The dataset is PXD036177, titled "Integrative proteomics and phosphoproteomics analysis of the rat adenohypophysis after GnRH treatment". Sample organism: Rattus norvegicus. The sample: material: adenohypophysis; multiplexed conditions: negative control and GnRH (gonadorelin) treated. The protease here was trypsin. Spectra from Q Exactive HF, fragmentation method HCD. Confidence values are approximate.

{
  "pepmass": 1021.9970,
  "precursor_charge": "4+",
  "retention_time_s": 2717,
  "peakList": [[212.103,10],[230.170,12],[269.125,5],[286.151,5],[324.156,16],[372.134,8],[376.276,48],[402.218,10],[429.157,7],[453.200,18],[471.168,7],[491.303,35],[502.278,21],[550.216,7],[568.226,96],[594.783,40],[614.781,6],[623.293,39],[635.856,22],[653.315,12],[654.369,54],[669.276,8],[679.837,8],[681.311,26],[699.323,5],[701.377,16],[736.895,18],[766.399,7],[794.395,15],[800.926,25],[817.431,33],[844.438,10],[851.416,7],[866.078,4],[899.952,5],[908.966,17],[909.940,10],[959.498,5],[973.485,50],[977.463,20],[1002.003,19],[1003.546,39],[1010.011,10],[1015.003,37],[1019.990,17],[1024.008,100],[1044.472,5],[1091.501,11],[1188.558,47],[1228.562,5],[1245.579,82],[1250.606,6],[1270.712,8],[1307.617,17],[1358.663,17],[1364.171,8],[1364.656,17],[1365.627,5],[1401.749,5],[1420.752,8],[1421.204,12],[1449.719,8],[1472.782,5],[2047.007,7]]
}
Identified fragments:
376.276 y1 +K(tmt)
491.303 y2 +D
654.369 y3 +Y
817.431 y4 +Y
977.463 y5 +C(cam)
1091.501 y6 +N
1188.558 y7 +P
594.783 y7++
1245.579 y8 +G
623.293 y8++
1358.663 y9 +L
679.837 y9++
1019.990 y15++
402.218 b2 +(tmt)-GD
1003.546 b5 +EK(tmt)D
502.278 b5++
1270.712 b8 +PAV
635.856 b8++
1401.749 b9 +M
701.377 b9++
1472.782 b10 +A
736.895 b10++
800.926 b11++ +Q
844.438 b12++ +S
908.966 b13++ +E
973.485 b14++ +E
2047.007 b15 +T
1024.008 b15++
1307.617 b20++
1364.171 b21++ +L
1228.562 y8-NH3
614.781 y8-NH3++
899.952 b13-H2O++
1015.003 b15-H2O++
212.103 internal-PN
269.125 internal-GPN
324.156 internal-PPE
372.134 internal-PNC(cam)
429.157 internal-GPNC(cam)
453.200 internal-PPEE
568.226 internal-PPEED
681.311 internal-PPEEDL
230.170 cleaved tag
First choice: (tmt)-GDEK(tmt)DPAVMAQSEETPPEEDLLGPNC(cam)YYDK(tmt)
Probability correct: 99%
Alternative assignments: n/a
Mods: a TMT 6/10/11-plex tag on the N-terminus, a TMT 6/10/11-plex tag on K4, carbamidomethylation on C26 and a TMT 6/10/11-plex tag on K30
Formula: C168[13C]12H277N38[15N]3O62S2
Calculated monoisotopic mass: 4083.9538 Da
Error: +1.3 ppm
Observed mass: 4083.959 Da
Stretches of unproven order: G1-D2, E3-D5, P6-V8, P16-D20